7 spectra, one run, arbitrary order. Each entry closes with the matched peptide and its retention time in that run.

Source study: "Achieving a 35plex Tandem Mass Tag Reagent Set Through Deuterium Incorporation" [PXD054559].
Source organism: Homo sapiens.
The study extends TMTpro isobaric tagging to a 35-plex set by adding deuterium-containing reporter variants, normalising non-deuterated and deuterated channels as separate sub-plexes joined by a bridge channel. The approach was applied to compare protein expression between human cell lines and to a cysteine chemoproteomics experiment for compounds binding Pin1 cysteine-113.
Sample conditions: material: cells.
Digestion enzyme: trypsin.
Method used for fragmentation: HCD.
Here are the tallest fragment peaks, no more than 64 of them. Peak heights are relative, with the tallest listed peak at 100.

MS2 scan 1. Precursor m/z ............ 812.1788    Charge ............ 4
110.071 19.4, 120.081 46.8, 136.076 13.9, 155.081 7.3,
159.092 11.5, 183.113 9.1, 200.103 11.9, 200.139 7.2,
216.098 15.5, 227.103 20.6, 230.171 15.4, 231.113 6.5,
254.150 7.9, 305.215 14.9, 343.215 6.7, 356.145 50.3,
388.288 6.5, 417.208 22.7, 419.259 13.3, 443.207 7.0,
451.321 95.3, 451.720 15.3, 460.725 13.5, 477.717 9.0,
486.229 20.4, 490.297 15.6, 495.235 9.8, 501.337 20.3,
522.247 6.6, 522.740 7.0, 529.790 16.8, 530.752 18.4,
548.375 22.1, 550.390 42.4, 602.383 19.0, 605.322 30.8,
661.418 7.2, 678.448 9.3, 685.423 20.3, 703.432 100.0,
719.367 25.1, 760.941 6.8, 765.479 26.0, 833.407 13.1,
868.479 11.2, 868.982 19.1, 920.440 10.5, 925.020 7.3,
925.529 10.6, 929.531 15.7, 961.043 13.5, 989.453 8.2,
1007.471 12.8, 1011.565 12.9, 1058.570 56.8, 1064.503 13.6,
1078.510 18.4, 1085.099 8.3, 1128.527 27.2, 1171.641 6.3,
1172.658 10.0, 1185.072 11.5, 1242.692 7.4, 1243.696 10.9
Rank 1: (tmtpro)-NADNNSSAFTALSEERDQLLSQVK(tmtpro) - very high, 99%
Explained peaks:
imm F: 120.08
intact tag: 305.22
b1: 419.26
y1: 451.32
b2: 490.30
y2: 550.39
b3: 605.32
y3-NH3: 661.42
y3: 678.45
b4: 719.37
y4: 765.48
b5: 833.41
y12^2+: 868.48
y12^2+ M+1: 868.98
b6: 920.44
y13^2+: 925.02
y13^2+ M+1: 925.53
b7-H2O: 989.45
b7: 1007.47
b8: 1078.51
Retention time: 79.8 min

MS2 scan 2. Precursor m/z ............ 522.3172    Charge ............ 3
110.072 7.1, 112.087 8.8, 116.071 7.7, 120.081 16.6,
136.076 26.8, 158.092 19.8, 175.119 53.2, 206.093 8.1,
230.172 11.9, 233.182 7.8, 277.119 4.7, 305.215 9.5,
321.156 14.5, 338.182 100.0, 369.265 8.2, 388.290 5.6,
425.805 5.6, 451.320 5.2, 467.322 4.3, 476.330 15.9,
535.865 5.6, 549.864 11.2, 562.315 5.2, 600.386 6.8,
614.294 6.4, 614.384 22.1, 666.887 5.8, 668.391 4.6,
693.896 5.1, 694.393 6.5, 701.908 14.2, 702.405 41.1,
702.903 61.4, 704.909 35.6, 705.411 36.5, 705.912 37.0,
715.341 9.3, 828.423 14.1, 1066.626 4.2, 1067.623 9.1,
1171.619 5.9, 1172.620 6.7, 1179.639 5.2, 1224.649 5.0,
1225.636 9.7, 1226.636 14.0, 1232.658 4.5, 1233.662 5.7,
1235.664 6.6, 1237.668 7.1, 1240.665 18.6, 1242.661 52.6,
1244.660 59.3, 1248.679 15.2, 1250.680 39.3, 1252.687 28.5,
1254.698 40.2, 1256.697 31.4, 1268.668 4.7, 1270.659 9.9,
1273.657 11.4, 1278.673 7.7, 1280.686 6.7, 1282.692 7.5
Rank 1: (tmtpro)-K(tmtpro)LTFEYR - very high, 99%
Explained peaks:
imm R-NH3: 112.09
imm F: 120.08
imm Y: 136.08
y1-NH3: 158.09
y1: 175.12
intact tag: 305.22
y2-NH3: 321.16
y2: 338.18
b1^2+: 369.27
b2^2+: 425.81
b3-H2O^2+: 467.32
b3^2+: 476.33
b4^2+: 549.86
y4: 614.29
b5^2+: 614.38
y5: 715.34
y6: 828.42
Retention time: 40.4 min

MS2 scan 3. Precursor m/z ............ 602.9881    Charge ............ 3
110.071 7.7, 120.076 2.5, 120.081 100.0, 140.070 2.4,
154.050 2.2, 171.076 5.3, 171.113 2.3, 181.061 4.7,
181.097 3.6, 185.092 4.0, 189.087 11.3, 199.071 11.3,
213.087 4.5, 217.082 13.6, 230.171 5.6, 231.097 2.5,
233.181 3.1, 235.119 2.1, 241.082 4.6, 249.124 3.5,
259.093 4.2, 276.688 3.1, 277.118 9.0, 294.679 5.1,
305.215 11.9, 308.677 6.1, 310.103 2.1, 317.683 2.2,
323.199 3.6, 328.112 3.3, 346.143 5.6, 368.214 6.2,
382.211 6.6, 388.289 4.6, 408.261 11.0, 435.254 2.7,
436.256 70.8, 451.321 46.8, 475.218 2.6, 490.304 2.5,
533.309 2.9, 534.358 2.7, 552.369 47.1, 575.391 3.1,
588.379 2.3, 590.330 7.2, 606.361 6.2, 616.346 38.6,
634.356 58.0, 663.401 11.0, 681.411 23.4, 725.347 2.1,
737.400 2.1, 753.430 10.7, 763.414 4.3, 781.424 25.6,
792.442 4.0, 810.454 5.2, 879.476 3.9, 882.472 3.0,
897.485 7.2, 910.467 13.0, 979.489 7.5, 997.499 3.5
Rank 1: (tmtpro)-MPTFESEETK(tmtpro) - very high, 99%
Explained peaks:
imm F: 120.08
int. ES-CO: 189.09
int. ES-H2O: 199.07
int. ET-H2O: 213.09
int. ES: 217.08
int. ET: 231.10
int. EE-H2O: 241.08
int. TF: 249.12
int. EE: 259.09
y2^2+: 276.69
int. FE: 277.12
intact tag: 305.22
a1: 408.26
b1: 436.26
y1: 451.32
int. PTFE: 475.22
b2: 533.31
y2-H2O: 534.36
y2: 552.37
a3: 606.36
b3-H2O: 616.35
b3: 634.36
y3-H2O: 663.40
y3: 681.41
a4: 753.43
b4-H2O: 763.41
b4: 781.42
y4-H2O: 792.44
y4: 810.45
y5-H2O: 879.48
a5: 882.47
y5: 897.49
b5: 910.47
b6-H2O: 979.49
b6: 997.50
Retention time: 47.5 min

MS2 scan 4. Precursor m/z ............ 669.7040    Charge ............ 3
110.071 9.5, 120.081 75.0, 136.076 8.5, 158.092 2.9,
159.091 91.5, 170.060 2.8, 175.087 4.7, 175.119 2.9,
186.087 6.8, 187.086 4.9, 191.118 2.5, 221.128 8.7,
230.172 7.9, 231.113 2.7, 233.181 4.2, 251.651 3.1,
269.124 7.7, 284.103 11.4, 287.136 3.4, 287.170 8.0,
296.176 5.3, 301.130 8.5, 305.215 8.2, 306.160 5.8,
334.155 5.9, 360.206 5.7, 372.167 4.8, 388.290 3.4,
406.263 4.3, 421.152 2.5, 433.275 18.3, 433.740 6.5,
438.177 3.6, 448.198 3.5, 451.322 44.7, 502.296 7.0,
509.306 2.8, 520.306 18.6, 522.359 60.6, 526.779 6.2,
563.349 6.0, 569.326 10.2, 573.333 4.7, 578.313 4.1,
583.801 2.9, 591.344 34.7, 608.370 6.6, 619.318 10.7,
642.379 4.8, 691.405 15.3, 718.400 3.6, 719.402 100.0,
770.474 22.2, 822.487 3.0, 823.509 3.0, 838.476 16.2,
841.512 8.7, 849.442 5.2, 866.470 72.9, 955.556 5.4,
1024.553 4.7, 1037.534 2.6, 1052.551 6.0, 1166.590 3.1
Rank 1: (tmtpro)-QSAQFWNATFAK(tmtpro) - very high, 99%
Explained peaks:
imm F: 120.08
int. NA-CO: 158.09
imm W: 159.09
int. NA: 186.09
int. SAQ-H2O: 269.12
int. SAQ: 287.14
int. WN: 301.13
intact tag: 305.22
int. FW-CO: 306.16
int. FW: 334.16
int. WNA: 372.17
b1: 433.28
int. FWN: 448.20
y1: 451.32
b2-H2O: 502.30
b2: 520.31
y2: 522.36
a3: 563.35
b3-H2O: 573.33
b3: 591.34
a4: 691.41
b4: 719.40
y4: 770.47
y5-H2O: 823.51
a5: 838.48
y5: 841.51
b5-NH3: 849.44
b5: 866.47
y6: 955.56
a6: 1024.55
b6: 1052.55
b7: 1166.59
Retention time: 66.3 min

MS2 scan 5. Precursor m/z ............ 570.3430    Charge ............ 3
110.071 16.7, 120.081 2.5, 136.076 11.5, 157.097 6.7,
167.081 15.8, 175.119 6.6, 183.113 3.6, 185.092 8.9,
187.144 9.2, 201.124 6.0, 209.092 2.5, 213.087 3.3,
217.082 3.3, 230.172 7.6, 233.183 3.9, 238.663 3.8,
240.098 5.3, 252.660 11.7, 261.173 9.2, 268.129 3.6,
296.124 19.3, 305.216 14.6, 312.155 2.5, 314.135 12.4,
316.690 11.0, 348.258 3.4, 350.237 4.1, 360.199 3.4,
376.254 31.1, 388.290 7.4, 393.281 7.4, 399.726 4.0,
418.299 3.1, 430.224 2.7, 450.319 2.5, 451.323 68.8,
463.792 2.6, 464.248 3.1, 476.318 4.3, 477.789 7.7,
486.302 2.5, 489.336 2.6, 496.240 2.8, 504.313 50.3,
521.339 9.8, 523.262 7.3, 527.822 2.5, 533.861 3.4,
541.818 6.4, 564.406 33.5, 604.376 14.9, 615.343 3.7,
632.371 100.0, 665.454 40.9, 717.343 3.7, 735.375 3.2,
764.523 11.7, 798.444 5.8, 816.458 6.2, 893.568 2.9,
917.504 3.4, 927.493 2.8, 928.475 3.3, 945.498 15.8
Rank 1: (tmtpro)-AQQPSEVTLK(tmtpro) - very high, 99%
Explained peaks:
int. PS-CO: 157.10
int. PS-H2O: 167.08
int. VT-H2O: 183.11
int. PS: 185.09
int. VT: 201.12
int. SE: 217.08
int. PSE-H2O: 296.12
intact tag: 305.22
int. PSE: 314.14
a1: 348.26
b1: 376.25
y1: 451.32
a2: 476.32
b2-H2O: 486.30
b2: 504.31
y2: 564.41
a3: 604.38
b3-NH3: 615.34
b3: 632.37
y3: 665.45
y4: 764.52
b5-H2O: 798.44
b5: 816.46
y5: 893.57
a6: 917.50
b6-H2O: 927.49
b6-NH3: 928.48
b6: 945.50
Retention time: 32.5 min

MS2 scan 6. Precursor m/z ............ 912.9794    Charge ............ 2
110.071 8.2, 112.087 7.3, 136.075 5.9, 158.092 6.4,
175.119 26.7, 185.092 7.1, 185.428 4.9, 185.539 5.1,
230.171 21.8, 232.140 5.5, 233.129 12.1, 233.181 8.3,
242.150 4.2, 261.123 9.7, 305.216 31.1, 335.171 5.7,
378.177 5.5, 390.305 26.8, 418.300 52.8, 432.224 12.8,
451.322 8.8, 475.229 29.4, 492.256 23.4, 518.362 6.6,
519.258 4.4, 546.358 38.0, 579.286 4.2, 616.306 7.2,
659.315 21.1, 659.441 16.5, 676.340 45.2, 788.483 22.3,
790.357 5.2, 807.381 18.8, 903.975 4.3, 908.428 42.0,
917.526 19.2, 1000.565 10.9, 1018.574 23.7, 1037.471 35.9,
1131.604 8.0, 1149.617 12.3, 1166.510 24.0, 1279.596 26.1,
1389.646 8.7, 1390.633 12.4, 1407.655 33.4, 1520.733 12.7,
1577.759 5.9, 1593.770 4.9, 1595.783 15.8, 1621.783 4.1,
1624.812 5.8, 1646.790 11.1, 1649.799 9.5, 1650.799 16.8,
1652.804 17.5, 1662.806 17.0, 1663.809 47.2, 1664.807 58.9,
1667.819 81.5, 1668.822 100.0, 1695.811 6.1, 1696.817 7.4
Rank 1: (tmtpro)-LQLEETMPSPYGR - very high, 99%
Explained peaks:
imm R-NH3: 112.09
imm Y: 136.08
y1-NH3: 158.09
y1: 175.12
int. PS: 185.09
y2: 232.14
int. PY-CO: 233.13
int. QL: 242.15
int. PY: 261.12
intact tag: 305.22
y3-NH3: 378.18
a1: 390.31
b1: 418.30
y4-NH3: 475.23
y4: 492.26
a2: 518.36
b2: 546.36
y5: 579.29
y6-NH3: 659.32
b3: 659.44
y6: 676.34
b4: 788.48
y7-NH3: 790.36
y7: 807.38
precursor-H2O^2+: 903.98
y8: 908.43
b5: 917.53
b6-H2O: 1000.57
b6: 1018.57
y9: 1037.47
b7-H2O: 1131.60
b7: 1149.62
y10: 1166.51
y11: 1279.60
y12-H2O: 1389.65
y12-NH3: 1390.63
y12: 1407.66
Retention time: 58.0 min

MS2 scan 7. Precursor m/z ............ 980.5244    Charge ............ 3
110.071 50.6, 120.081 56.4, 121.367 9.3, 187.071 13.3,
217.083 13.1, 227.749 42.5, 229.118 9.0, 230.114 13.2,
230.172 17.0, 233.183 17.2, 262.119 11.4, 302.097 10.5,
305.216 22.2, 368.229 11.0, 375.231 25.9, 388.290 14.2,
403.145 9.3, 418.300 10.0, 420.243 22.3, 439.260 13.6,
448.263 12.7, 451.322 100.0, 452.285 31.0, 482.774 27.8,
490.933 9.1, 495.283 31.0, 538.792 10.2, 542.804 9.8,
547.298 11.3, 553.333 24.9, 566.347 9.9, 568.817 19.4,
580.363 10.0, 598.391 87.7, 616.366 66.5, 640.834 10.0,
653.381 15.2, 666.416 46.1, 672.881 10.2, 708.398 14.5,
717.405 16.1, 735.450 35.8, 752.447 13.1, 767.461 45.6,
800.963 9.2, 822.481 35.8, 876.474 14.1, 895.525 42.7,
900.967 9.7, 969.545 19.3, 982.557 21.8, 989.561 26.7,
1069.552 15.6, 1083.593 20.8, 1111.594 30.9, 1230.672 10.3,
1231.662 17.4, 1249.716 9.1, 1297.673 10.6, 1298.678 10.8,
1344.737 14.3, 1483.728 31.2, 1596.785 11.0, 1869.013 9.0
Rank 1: (tmtpro)-FTLTQSEADADILFNFSHFK(tmtpro) - very high, 99%
Explained peaks:
imm H: 110.07
imm F: 120.08
int. AD: 187.07
int. SE: 217.08
int. DI: 229.12
int. TQ: 230.11
int. FN: 262.12
int. DAD: 302.10
intact tag: 305.22
y3^2+: 368.23
int. SEAD: 403.15
y1: 451.32
b1: 452.29
b2: 553.33
y2: 598.39
b3: 666.42
y3: 735.45
b4: 767.46
y4: 822.48
b5: 895.53
y5: 969.55
b6: 982.56
y6: 1083.59
b7: 1111.59
y7: 1230.67
b9: 1297.67
b9 M+1: 1298.68
b11: 1483.73
Retention time: 86.9 min